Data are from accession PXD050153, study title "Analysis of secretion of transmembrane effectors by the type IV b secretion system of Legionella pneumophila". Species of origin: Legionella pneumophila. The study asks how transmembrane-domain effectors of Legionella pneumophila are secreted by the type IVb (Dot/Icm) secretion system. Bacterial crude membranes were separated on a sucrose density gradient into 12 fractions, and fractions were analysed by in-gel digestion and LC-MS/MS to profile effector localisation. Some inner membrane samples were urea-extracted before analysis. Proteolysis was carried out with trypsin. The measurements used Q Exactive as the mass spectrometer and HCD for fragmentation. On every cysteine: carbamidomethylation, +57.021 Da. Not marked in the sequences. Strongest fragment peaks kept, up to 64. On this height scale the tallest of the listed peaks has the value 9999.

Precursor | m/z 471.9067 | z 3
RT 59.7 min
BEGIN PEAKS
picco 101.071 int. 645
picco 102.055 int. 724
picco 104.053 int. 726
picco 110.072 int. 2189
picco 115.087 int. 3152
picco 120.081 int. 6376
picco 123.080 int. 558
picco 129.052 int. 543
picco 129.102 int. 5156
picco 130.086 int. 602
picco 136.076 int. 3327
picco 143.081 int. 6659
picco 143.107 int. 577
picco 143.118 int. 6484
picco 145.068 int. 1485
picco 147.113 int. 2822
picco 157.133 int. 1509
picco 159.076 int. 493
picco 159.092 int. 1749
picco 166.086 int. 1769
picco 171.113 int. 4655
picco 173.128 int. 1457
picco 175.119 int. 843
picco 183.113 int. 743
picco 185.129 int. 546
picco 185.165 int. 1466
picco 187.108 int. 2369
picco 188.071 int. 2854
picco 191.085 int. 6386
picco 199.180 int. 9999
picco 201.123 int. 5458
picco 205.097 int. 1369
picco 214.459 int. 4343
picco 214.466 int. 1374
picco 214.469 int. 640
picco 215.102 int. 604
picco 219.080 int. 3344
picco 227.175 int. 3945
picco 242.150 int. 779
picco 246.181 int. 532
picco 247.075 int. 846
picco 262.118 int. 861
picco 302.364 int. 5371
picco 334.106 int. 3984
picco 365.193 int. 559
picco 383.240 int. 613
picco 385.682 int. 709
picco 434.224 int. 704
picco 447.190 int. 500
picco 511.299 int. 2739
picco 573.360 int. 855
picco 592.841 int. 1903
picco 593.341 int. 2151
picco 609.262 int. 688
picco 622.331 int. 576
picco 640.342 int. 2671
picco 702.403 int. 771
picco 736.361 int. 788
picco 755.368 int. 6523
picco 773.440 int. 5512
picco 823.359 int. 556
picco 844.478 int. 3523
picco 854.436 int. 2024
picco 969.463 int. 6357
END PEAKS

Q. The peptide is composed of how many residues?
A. Number of residues: 13.

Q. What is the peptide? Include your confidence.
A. ILSMDVDEGAHVK (prob. 0.99)

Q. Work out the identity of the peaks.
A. 199.180 (a2); 755.368 (y7); 969.463 (y9); 129.102 (y1-H2O); 334.106 (int. SMD); 227.175 (b2); 147.113 (y1); 511.299 (y5); 640.342 (y6); 110.072 (imm. H); 854.436 (y8); 104.053 (imm. M); 102.055 (imm. E); 383.240 (y3); 130.086 (y1-NH3); 622.331 (y6-H2O); 365.193 (int. GAHV); 246.181 (y2); 447.190 (int. LSMD)

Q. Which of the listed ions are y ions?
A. y1, y2, y3, y5, y6, y7, y8 and y9.

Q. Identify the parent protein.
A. Efflux RND transporter periplasmic adaptor subunit (JBJ86_09035, A0AAN5PGZ6), residues 61 to 73; number of other genes with the same peptide: 3.

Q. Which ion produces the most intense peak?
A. Peak m/z 199.180 -> a2: the first 2 residues (IL), charge 1+, minus CO.

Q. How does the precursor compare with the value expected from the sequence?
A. Calculated m/z: 471.9063; error: +0.9 ppm.